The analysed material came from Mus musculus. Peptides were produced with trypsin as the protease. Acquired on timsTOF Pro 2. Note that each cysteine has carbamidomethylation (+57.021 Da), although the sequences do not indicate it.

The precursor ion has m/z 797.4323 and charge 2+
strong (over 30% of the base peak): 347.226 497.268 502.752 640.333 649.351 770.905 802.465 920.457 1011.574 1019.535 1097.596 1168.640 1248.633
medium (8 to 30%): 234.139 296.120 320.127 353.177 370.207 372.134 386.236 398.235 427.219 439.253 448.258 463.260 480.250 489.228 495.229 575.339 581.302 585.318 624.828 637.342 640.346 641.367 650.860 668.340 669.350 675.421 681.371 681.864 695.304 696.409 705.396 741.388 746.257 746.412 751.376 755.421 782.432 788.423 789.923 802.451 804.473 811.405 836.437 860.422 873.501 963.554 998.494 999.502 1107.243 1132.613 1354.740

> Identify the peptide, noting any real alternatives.
SPLQASHAQVLDLSK
Estimated confidence: near certain

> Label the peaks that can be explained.
b5: 497.268
y11: 1168.640
b10: 1019.535
y12-NH3++: 640.333
b9: 920.457
y3: 347.226
y10: 1097.596
y7: 802.465
y5: 575.339
y8: 873.501
prec-H2O++: 788.423
y13++: 705.396
b11: 1132.613
b5-NH3: 480.250

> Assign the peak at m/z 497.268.
The ion b5 gives the peak at m/z 497.268; it corresponds to the first 5 residues (SPLQA), charge 1+.

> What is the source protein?
Leucine-rich repeat-containing protein 25 (Lrrc25, Q8K1T1), residues 60 to 74.